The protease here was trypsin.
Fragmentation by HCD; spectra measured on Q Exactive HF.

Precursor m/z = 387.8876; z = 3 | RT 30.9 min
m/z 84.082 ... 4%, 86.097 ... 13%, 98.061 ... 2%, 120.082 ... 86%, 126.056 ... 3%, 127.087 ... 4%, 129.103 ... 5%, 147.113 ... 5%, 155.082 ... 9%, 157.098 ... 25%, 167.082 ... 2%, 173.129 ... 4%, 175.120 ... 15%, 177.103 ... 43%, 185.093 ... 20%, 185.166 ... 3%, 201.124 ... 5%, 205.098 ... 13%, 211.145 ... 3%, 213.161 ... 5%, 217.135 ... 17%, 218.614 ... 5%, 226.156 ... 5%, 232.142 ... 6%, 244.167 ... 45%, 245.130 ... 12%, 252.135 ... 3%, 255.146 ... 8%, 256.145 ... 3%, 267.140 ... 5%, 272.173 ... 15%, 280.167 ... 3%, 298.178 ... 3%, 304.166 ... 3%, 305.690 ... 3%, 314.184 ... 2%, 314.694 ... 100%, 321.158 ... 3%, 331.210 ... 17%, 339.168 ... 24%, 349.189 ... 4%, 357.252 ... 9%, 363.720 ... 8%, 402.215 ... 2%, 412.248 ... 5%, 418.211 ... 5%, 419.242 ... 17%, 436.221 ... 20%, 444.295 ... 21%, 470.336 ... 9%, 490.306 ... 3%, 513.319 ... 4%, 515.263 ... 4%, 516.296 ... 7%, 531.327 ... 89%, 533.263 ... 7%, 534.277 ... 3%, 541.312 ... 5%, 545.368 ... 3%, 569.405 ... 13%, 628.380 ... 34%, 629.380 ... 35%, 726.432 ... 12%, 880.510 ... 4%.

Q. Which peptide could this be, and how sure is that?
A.
1) SPPGPPPLFPR | high, 99%

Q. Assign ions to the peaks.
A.
imm. L/I 86.097
imm. F 120.082
a2 157.098
b2-18 167.082
y1 175.120
b2 185.093
int. PPG 252.135
y2-17 255.146
y2 272.173
b4-18 321.158
b4 339.168
int. PPGP 349.189
y6^2 363.720
y3-17 402.215
y7^2 412.248
b5-18 418.211
y3 419.242
b5 436.221
b6-18 515.263
y5 629.380
y6 726.432
y8 880.510

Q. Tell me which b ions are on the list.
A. b2, b4 and b5.